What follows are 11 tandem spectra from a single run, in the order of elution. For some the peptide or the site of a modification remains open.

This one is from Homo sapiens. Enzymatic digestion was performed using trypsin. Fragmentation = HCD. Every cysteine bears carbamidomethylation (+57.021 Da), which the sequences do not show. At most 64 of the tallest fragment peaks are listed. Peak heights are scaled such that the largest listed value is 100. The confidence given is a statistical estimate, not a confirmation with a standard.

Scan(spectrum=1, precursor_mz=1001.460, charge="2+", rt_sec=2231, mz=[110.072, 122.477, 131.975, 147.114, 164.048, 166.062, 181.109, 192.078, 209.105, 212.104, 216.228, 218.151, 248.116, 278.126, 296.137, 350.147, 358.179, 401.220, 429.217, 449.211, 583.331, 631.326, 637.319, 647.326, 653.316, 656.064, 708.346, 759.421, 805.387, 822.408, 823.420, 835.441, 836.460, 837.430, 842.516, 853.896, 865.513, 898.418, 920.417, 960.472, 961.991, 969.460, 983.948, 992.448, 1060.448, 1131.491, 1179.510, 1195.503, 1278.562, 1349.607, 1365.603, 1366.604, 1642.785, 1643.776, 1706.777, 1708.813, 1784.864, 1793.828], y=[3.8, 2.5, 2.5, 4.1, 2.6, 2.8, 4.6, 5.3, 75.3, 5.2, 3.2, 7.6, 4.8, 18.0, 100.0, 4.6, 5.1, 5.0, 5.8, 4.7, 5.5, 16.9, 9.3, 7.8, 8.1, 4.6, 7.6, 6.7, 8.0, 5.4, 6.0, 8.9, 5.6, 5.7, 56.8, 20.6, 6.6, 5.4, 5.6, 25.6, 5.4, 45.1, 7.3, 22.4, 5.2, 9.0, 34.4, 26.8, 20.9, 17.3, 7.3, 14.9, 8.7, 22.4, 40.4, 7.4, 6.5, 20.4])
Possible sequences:
- AHSPM[Oxidation]IAVGSDDSSPNAMAK 0.99
Bonds covered: 10 of 19
Protein: Nucleoporin SEH1 (SEH1L, Q96EE3)
Organism: Homo sapiens
Observed mass: 2000.905 Da
Stretches of unproven order: A1-H2, P4-I6, G9-D11, P15-M18
Interpreted peaks: H immonium (110.072) | y1 (147.114) | a2 (181.109) | b2 (209.105) | int. PN (212.104) | y2 (218.151) | b3-H2O (278.126) | b3 (296.137) | int. PM[Oxidation]I (358.179) | int. PM[Oxidation]IA (429.217) | y6 (631.326) | b6 (653.316) | b8-CH4SO (759.421) | y8 (805.387) | b8 (823.420) | y17^2 (853.896) | y9 (920.417) | p-CH4SO^2 (969.460) | p-H2O^2 (992.448) | y12 (1179.510) | y13 (1278.562) | y14 (1349.607) | y17-CH4SO (1642.785) | y17 (1706.777) | y18 (1793.828)

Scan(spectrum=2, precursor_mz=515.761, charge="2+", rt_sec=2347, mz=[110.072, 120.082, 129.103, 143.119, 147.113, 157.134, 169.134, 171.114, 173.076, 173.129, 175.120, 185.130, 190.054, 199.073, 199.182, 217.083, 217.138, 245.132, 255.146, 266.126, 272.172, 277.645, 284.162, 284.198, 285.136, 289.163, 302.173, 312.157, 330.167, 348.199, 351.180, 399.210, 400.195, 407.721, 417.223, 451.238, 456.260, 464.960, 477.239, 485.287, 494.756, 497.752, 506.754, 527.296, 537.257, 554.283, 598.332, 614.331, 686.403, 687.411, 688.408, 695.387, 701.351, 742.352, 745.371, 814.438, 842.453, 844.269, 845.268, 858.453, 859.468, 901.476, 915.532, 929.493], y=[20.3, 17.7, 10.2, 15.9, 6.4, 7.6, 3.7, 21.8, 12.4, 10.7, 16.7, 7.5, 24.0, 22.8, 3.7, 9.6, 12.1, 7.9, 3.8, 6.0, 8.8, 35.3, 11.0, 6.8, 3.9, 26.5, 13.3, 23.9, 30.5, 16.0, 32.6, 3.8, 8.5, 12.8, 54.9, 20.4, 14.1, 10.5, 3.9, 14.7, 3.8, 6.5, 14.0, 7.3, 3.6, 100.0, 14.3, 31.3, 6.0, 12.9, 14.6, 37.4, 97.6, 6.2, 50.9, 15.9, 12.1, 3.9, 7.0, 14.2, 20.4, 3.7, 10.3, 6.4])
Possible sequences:
- [Acetyl]-SSLFHQGGR 0.99
Bonds covered: 8 of 8
Protein: Nucleoporin Nup43 (NUP43, Q8NFH3)
Organism: Homo sapiens
Observed mass: 1029.507 Da
Stretches of unproven order: none
Interpreted peaks: H immonium (110.072) | F immonium (120.082) | y1 (175.120) | b2-H2O (199.073) | b2 (217.083) | int. HQ (266.126) | y5^2 (277.645) | int. FH (285.136) | y3 (289.163) | a3 (302.173) | b3-H2O (312.157) | b3 (330.167) | y6^2 (351.180) | y7-NH3^2 (399.210) | b7^2 (400.195) | y7^2 (407.721) | y4 (417.223) | y8^2 (451.238) | b4 (477.239) | p-H2O^2 (506.754) | y5-NH3 (537.257) | y5 (554.283) | y6 (701.351) | b6 (742.352) | y7 (814.438) | y8 (901.476)

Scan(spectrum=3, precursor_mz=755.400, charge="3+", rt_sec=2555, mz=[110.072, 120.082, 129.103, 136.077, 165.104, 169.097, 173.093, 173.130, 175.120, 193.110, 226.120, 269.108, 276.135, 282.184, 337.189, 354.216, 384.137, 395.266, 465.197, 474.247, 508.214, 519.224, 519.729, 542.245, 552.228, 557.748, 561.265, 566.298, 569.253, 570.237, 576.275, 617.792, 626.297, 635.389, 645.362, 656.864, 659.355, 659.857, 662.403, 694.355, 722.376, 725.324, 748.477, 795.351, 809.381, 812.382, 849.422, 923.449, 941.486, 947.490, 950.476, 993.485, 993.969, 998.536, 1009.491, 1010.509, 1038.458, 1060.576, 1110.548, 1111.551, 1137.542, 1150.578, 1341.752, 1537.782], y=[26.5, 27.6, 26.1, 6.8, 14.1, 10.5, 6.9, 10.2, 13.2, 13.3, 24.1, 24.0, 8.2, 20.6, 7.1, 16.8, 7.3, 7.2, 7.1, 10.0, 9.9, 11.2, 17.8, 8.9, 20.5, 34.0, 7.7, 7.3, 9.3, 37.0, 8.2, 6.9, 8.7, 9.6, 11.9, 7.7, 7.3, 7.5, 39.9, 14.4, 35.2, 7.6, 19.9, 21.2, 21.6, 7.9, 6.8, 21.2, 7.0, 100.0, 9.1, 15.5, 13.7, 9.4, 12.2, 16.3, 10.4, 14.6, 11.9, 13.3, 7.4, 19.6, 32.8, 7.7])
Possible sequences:
- HMN[Deamidated]SVPQKPALIPQPTFTEK 0.90
Bonds covered: 8 of 19
Protein: Nuclear pore complex protein Nup107 (NUP107, P57740)
Organism: Homo sapiens
Observed mass: 2263.178 Da
Stretches of unproven order: H1-M2, S4-V5, P6-Q7, P9-L11, P13-Q14, P15-K20
Interpreted peaks: H immonium (110.072) | F immonium (120.082) | y1-H2O (129.103) | b2 (269.108) | int. PAL (282.184) | int. PQK (354.216) | b3 (384.137) | int. PALI (395.266) | y8^2 (474.247) | a5 (542.245) | b5-H2O (552.228) | b5 (570.237) | int. PQKPAL (635.389) | b12^2 (659.355) | b12^2 isotope (659.857) | y6 (722.376) | b7 (795.351) | b8 (923.449) | y8 (947.490) | y18^2 (998.536) | y9 (1060.576) | y12 (1341.752)

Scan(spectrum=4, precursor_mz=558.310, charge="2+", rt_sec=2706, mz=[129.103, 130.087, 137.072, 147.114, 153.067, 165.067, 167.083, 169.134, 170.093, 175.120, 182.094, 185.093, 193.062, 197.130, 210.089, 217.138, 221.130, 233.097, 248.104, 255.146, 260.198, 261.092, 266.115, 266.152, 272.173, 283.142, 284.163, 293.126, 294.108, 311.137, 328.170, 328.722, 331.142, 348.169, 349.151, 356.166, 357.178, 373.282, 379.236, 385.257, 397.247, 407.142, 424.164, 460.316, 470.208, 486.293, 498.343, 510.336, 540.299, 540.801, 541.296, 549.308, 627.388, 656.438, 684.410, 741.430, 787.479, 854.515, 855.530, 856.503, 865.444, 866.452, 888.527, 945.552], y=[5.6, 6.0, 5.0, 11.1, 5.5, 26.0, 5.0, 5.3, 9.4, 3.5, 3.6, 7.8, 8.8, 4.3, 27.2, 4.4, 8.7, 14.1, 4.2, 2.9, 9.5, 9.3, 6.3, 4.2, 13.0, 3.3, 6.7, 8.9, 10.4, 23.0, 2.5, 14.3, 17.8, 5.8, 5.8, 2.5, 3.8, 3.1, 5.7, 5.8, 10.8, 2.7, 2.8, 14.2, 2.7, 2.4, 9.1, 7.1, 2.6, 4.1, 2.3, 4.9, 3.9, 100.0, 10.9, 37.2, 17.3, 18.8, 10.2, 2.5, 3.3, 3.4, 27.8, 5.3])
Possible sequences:
- [Acetyl]-QGTMPVSLLK 0.90
Bonds covered: 8 of 9
Protein: Nucleoporin Nup43 (NUP43, Q8NFH3)
Organism: Homo sapiens
Observed mass: 1114.605 Da
Stretches of unproven order: P5-V6
Interpreted peaks: y1-H2O (129.103) | y1-NH3 (130.087) | y1 (147.114) | int. PV-CO (169.134) | int. PV (197.130) | b2-H2O (210.089) | int. TM (233.097) | y2 (260.198) | int. PVS-H2O (266.152) | int. PVS (284.163) | b3-H2O (311.137) | int. MPV (328.170) | y6^2 (328.722) | y3 (373.282) | int. PVSL (397.247) | y4 (460.316) | int. PVSLL (510.336) | p-H2O^2 (549.308) | y6 (656.438) | y7 (787.479) | y8 (888.527) | y9 (945.552)

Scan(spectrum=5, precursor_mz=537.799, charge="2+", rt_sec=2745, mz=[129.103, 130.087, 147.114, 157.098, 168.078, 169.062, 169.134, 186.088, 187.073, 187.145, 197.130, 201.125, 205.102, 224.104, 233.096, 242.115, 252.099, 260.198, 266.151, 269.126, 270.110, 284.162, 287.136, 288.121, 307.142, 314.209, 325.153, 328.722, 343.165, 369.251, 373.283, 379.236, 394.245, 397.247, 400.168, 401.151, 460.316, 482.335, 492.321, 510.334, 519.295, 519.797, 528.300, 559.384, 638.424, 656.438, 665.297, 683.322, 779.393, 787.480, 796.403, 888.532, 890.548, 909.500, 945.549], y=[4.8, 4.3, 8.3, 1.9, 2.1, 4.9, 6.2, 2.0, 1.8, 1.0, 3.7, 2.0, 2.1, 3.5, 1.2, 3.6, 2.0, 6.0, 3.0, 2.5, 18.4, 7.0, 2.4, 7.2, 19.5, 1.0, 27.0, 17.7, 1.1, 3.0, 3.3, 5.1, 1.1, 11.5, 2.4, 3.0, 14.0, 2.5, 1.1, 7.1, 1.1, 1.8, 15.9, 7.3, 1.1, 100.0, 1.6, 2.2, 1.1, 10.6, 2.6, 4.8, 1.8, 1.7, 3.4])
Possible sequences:
- QGTMPVSLLK picked at isotope +1 0.80
- Q[Deamidated]GTMPVSLLK 0.10
The 1 Da shift has two readings: isotope or deamidation.
Protein: Nucleoporin Nup43 (NUP43, Q8NFH3)
Organism: Homo sapiens
Observed mass: 1073.583 Da (M+1 peak)
Interpreted peaks, taking the likeliest candidate: y1-H2O (129.103) | y1-NH3 (130.087) | y1 (147.114) | b2-H2O (168.078) | b2-NH3 (169.062) | int. PV-CO (169.134) | b2 (186.088) | int. PV (197.130) | int. SL (201.125) | int. TM-CO (205.102) | int. TM (233.096) | y2 (260.198) | int. PVS-H2O (266.151) | b3-H2O (269.126) | b3-NH3 (270.110) | int. PVS (284.162) | b3 (287.136) | int. SLL (314.209) | y6^2 (328.722) | y3 (373.283) | y7^2 (394.245) | int. PVSL (397.247) | b4-H2O (400.168) | b4-NH3 (401.151) | y4 (460.316) | int. PVSLL (510.334) | p-H2O^2 (528.300) | y5 (559.384) | y6-H2O (638.424) | y6 (656.438) | b7-H2O (683.322) | y7 (787.480) | b8-H2O (796.403) | y8 (888.532) | y9 (945.549)

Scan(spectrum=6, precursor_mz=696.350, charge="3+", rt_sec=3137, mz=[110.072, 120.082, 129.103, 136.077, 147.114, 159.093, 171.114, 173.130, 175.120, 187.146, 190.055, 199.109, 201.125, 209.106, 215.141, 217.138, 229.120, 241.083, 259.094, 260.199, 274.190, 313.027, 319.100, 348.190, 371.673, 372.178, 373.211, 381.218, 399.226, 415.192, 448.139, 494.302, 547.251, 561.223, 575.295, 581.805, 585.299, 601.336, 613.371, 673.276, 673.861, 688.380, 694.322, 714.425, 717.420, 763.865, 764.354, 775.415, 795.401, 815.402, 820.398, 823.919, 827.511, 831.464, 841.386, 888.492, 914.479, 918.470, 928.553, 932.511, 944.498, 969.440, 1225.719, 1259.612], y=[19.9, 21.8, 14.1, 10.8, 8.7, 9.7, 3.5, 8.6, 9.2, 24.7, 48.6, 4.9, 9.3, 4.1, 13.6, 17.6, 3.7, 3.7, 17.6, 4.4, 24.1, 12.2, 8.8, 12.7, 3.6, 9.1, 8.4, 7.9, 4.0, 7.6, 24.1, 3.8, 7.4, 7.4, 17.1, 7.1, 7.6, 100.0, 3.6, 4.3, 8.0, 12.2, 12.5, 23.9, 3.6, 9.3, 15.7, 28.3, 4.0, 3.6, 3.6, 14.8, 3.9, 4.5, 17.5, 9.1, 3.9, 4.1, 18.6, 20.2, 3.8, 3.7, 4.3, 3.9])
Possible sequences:
- [Acetyl]-M[Oxidation]EELDGEPTVTLIPGVNSK 0.99
Bonds covered: 11 of 18
Protein: Nuclear pore complex protein Nup85 (NUP85, Q9BW27)
Organism: Homo sapiens
Observed mass: 2086.028 Da
Stretches of unproven order: D5-E7, P8-V10, P14-V16, N17-S18
Interpreted peaks: y1-H2O (129.103) | y1 (147.114) | b1 (190.055) | b2 (319.100) | y3 (348.190) | int. EEL (372.178) | int. PTVT (399.226) | b3 (448.139) | b4 (561.223) | y6 (601.336) | y12^2 (613.371) | y7 (714.425) | y8 (827.511) | y9 (928.553) | y12 (1225.719)

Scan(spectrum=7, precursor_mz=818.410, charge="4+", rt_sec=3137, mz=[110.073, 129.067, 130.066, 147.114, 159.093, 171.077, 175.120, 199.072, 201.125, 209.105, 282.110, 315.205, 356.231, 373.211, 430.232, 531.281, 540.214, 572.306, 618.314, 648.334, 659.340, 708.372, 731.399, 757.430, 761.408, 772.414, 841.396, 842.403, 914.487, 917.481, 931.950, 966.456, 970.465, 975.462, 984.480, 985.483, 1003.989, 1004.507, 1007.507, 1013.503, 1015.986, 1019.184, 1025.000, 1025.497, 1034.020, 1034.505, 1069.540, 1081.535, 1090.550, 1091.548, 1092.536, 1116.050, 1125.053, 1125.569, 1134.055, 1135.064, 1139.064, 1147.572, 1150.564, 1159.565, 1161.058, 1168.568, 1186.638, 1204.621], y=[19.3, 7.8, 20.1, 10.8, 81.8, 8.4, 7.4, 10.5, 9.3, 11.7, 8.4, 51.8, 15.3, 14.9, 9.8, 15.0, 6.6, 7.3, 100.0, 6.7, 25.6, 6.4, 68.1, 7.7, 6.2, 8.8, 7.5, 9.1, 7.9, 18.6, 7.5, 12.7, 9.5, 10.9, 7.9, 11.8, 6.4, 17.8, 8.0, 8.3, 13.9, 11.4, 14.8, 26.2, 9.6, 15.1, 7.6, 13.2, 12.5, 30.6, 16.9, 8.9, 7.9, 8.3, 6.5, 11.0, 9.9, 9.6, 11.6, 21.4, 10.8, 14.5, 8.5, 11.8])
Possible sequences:
- [Acetyl]-SSTFLSHSISNQANVHQSVISSWLSTDPAK 0.90
Bonds covered: 12 of 29
Protein: Nucleoporin Nup43 (NUP43, Q8NFH3)
Organism: Homo sapiens
Observed mass: 3269.611 Da
Stretches of unproven order: S1-I9, S10-S18, P28-A29
Interpreted peaks: H immonium (110.073) | y1 (147.114) | W immonium (159.093) | b2-H2O (199.072) | y2-NH3 (201.125) | y3 (315.205) | y4 (430.232) | y5 (531.281) | y6 (618.314) | y7 (731.399) | y8 (917.481) | b17-H2O^2 (931.950) | b18-H2O^2 (975.462) | b18^2 (984.480) | y9 (1004.507) | b19-H2O^2 (1025.000) | b19-NH3^2 (1025.497) | b20-H2O^2 (1081.535) | b20^2 (1090.550) | y10 (1091.548) | b21-H2O^2 (1125.053) | b21^2 (1134.055) | y21^2 (1135.064) | b22-H2O^2 (1168.568) | y11 (1204.621)

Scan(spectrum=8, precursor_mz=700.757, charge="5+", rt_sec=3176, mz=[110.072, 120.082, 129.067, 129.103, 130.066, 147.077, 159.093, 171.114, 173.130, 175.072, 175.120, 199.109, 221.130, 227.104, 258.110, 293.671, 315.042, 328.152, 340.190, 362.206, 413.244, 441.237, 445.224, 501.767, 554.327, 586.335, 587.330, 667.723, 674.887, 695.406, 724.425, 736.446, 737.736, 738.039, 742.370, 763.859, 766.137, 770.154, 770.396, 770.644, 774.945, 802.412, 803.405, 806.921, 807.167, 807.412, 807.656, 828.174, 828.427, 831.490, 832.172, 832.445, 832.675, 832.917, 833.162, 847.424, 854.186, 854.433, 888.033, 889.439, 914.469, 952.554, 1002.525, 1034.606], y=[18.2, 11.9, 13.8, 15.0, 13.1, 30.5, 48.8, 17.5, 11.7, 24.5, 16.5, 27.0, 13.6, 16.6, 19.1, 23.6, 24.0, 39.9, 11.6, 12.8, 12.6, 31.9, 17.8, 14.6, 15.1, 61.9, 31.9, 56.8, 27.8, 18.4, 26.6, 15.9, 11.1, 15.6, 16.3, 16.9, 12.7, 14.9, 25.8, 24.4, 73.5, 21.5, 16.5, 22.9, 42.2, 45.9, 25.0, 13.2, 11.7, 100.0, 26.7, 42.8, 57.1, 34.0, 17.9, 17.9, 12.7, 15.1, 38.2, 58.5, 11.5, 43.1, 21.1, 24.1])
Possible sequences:
- SSTFLSHSISNQANVHQSVISSWLSTDPAKDR 0.90
Bonds covered: 8 of 31
Protein: Nucleoporin Nup43 (NUP43, Q8NFH3)
Organism: Homo sapiens
Observed mass: 3498.749 Da
Stretches of unproven order: T3-I9, S10-S21, S22-W23, T26-D27, P28-D31
Interpreted peaks: H immonium (110.072) | F immonium (120.082) | a2 (147.077) | W immonium (159.093) | b2 (175.072) | y1 (175.120) | b3-H2O (258.110) | y5^2 (293.671) | y8^2 (445.224) | y9^2 (501.767) | y5 (586.335) | b21^3 (742.370) | y7 (802.412) | y23^3 (847.424) | y8 (889.439) | y9 (1002.525)

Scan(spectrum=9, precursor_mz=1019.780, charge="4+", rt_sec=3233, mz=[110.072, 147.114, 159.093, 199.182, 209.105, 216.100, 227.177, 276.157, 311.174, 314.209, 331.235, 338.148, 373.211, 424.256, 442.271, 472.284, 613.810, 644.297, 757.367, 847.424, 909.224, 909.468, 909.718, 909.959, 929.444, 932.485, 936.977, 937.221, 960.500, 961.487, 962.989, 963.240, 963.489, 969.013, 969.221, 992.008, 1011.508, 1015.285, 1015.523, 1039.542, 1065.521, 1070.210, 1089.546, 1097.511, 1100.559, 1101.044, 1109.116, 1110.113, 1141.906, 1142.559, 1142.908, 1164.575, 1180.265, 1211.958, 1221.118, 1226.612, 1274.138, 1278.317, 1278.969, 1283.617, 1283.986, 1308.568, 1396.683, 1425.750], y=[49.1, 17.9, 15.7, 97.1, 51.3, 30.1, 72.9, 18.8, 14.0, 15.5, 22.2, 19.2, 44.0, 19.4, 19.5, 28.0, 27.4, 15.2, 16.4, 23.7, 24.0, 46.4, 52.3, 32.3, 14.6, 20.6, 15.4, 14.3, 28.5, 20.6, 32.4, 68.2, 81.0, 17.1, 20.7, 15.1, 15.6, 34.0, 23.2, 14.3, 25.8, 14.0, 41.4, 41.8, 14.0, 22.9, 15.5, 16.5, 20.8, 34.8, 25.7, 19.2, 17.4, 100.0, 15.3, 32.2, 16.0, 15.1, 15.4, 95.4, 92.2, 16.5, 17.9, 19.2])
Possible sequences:
- LLSQPISQHGQLAN[Deamidated]FLQAHEHLSWLHEINSQELEK 0.35
- LLSQPISQHGQ[Deamidated]LANFLQAHEHLSWLHEINSQELEK 0.20
- LLSQPISQHGQLANFLQAHEHLSWLHEINSQELEK picked at isotope +1 0.15
- LLSQPISQ[Deamidated]HGQLANFLQAHEHLSWLHEINSQELEK 0.15
Protein: Nuclear pore complex protein Nup133 (NUP133, Q8WUM0)
Organism: Homo sapiens
Observed mass: 4075.091 Da
Interpreted peaks, taking the likeliest candidate: H immonium (110.072) | y1 (147.114) | W immonium (159.093) | a2 (199.182) | b2 (227.177) | y2 (276.157) | b3 (314.209) | int. AHE (338.148) | b4-H2O (424.256) | b4 (442.271) | y10^2 (613.810) | y7 (847.424) | y8 (960.500) | y33^4 (963.240) | y33^4 isotope (963.489) | p-H2O^4 (1015.285) | p-NH3^4 (1015.523) | b27^3 (1039.542) | y9 (1089.546) | y18^2 (1100.559) | y19^2 (1164.575) | y20^2 (1221.118) | y10 (1226.612) | y33^3 (1283.986) | b25^2 (1425.750)

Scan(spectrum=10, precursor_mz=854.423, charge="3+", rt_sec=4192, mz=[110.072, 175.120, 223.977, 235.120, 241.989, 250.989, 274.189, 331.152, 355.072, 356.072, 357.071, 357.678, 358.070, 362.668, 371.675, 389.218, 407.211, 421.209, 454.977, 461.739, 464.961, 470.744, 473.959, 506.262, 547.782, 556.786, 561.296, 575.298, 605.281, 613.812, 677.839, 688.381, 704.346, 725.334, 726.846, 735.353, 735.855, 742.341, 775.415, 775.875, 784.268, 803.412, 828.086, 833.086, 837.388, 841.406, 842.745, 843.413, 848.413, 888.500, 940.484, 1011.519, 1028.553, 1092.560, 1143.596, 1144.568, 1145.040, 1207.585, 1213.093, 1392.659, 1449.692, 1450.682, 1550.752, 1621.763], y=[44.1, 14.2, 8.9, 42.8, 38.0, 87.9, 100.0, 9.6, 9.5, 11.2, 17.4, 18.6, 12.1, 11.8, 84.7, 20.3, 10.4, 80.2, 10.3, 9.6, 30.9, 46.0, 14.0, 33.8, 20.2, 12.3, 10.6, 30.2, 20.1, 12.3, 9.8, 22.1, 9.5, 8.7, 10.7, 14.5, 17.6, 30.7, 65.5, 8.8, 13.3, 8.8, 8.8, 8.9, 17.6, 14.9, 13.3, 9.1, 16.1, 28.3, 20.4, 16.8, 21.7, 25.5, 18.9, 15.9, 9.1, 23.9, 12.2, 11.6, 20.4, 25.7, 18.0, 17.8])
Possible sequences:
- HPNQQHVVATGGQDGM[Oxidation]LSIWDVR 0.99
Bonds covered: 18 of 22
Protein: Nucleoporin Nup43 (NUP43, Q8NFH3)
Organism: Homo sapiens
Observed mass: 2560.247 Da
Stretches of unproven order: H1-P2, N3-Q5, G15-M16
Interpreted peaks: H immonium (110.072) | y1 (175.120) | b2 (235.120) | y2 (274.189) | b3-H2O (331.152) | b6-H2O^2 (362.668) | b6^2 (371.675) | y3 (389.218) | b7^2 (421.209) | b8-H2O^2 (461.739) | b8^2 (470.744) | b9^2 (506.262) | b10-H2O^2 (547.782) | b10^2 (556.786) | y4 (575.298) | b5 (605.281) | b12^2 (613.812) | b13^2 (677.839) | y5 (688.381) | int. PNQQHV (704.346) | b14-NH3^2 (726.846) | b14^2 (735.353) | b14^2 isotope (735.855) | b6 (742.341) | y6 (775.415) | y14^2 (775.875) | p-CH4SO^3 (833.086) | b16^2 (837.388) | b7 (841.406) | p-H2O^3 (848.413) | y7 (888.500) | b8 (940.484) | b9 (1011.519) | y9-CH4SO (1028.553) | y9 (1092.560) | y10 (1207.585) | y12 (1392.659) | y13 (1449.692) | y14 (1550.752) | y15 (1621.763)

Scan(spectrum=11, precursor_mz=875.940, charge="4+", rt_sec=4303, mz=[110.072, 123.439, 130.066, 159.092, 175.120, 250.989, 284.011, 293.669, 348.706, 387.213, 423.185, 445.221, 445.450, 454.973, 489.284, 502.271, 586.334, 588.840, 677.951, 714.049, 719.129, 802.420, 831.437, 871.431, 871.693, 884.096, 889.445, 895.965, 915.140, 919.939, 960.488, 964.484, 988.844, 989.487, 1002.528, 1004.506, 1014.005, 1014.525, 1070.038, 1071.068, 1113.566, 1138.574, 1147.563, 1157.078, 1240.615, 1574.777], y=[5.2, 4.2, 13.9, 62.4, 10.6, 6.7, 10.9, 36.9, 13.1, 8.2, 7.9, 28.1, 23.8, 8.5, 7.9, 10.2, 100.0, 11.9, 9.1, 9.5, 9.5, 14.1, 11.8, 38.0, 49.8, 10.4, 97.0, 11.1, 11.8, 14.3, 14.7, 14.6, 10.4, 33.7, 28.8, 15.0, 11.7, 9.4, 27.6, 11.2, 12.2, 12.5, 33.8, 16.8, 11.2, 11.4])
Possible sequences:
- SSTFLSHSISNQANVHQ[Deamidated]SVISSWLSTDPAKDR 0.80
Observed mass: 3499.731 Da
Interpreted peaks: H immonium (110.072) | W immonium (159.092) | y1 (175.120) | y5^2 (293.669) | b4 (423.185) | y8^2 (445.221) | y4 (489.284) | y5 (586.334) | y7 (802.420) | y15^2 (831.437) | b24^3 (871.431) | p-NH3^4 (871.693) | y8 (889.445) | y16^2 (895.965) | b9 (960.488) | y17^2 (964.484) | y9 (1002.528) | b19-H2O^2 (1004.506) | y18^2 (1014.005) | b20^2 (1070.038) | b21^2 (1113.566) | y31^3 (1138.574) | b22^2 (1157.078)